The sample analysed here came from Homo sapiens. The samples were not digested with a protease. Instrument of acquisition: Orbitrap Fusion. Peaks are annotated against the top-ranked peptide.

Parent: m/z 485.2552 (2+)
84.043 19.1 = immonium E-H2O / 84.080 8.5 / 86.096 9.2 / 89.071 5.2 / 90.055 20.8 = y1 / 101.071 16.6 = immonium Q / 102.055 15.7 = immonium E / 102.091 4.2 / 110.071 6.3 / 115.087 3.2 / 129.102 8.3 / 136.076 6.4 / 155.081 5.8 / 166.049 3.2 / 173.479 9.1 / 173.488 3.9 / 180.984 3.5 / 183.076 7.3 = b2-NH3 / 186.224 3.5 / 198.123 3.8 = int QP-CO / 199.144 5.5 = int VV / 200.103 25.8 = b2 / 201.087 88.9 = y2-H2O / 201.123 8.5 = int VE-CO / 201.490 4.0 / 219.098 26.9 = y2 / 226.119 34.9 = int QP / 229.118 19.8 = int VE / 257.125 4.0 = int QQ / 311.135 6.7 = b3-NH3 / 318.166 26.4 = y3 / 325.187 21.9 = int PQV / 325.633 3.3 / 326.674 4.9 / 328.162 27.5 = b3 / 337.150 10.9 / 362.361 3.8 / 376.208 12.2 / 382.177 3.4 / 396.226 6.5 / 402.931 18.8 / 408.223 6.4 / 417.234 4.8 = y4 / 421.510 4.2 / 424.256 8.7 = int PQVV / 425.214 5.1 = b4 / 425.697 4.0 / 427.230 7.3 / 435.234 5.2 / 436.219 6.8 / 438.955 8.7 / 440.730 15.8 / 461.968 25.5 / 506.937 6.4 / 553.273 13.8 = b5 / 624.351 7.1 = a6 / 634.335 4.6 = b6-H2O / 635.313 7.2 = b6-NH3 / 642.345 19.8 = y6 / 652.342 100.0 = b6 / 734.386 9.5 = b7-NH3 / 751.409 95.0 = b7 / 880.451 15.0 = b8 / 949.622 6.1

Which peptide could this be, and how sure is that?
1. AQQPQVVEA [0.99]

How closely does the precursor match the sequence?
+3.2 ppm, based on a calculated m/z of 485.2536.

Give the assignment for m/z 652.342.
mz=652.342; ion=b6; description=the first 6 residues (AQQPQV), charge 1+